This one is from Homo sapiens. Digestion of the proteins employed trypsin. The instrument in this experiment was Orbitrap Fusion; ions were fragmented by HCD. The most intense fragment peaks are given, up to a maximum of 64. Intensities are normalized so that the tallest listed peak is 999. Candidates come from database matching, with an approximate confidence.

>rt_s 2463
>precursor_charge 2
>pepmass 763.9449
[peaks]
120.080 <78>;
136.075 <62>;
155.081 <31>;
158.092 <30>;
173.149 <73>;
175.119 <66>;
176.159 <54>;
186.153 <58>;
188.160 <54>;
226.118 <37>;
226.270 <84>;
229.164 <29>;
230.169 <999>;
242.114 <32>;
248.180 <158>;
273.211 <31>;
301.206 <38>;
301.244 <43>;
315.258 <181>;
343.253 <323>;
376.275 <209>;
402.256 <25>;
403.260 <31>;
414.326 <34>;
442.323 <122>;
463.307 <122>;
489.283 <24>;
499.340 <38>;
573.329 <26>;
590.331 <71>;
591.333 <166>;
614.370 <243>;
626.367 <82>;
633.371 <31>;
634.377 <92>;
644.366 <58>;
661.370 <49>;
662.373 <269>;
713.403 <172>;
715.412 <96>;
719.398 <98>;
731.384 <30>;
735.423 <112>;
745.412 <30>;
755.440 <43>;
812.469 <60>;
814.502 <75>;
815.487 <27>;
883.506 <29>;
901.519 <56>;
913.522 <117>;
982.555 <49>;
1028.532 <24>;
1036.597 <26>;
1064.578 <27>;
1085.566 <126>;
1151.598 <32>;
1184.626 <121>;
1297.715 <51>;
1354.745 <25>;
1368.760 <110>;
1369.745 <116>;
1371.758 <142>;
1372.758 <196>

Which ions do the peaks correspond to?
376.275 (y(1)+); 463.307 (y(2)+); 626.367 (y(3)+); 713.403 (y(4)+); 812.469 (y(5)+); 913.522 (y(6)+); 1028.532 (y(7)+); 1085.566 (y(8)+); 1184.626 (y(9)+); 343.253 (b(1)+); 442.323 (b(2)+); 499.340 (b(3)+); 614.370 (b(4)+); 715.412 (b(5)+); 814.502 (b(6)+); 901.519 (b(7)+); 1064.578 (b(8)+); 1151.598 (b(9)+); 883.506 (b(7)-H2O+); 315.258 (a(1)+); 414.326 (a(2)+); 755.440 (precursor-NH3++); 136.075 (immonium Y); 230.169 (intact tag)

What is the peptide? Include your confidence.
(tmt)-LVGDTVSYSK(tmt) [99%]

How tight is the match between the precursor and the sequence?
We calculate m/z 763.9452, so the error is -0.3 ppm.

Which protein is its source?
Sodium-dependent phosphate transporter 2 (SLC20A2, Q08357), residues 416 to 425.